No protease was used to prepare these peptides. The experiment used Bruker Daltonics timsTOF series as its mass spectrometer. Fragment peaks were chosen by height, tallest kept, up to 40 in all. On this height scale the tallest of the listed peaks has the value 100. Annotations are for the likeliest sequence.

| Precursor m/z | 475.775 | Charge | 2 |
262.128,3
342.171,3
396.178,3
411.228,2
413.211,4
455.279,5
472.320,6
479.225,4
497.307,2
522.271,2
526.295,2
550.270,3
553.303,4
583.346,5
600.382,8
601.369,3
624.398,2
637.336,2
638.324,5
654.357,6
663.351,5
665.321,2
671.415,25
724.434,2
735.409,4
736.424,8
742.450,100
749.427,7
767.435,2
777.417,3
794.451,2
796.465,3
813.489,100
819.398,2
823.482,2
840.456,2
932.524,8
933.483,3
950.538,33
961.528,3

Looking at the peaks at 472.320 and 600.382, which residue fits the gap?
The gap amounts to 128.062; the matching residue is glutamine (Q) at residue mass 128.059.

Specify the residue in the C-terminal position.
Arginine (R).

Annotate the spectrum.
742.450: y7, 813.489: y8, 950.538: prec, 671.415: y6, 600.382: y5, 472.320: y4, 583.346: y5-NH3, 663.351: b7, 550.270: b6, 262.128: b3-H2O, 796.465: y8-NH3, 342.171: AAAQ internal, 522.271: a6

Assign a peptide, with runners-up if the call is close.
#1 HAAAQALLR (0.99)

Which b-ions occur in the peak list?
b6 and b7.

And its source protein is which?
Transmembrane protein 102 (TMEM102, Q8N9M5), residues 386 to 394.

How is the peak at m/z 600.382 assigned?
The signal at m/z 600.382 is annotated y5: the last 5 residues (QALLR), charge 1+.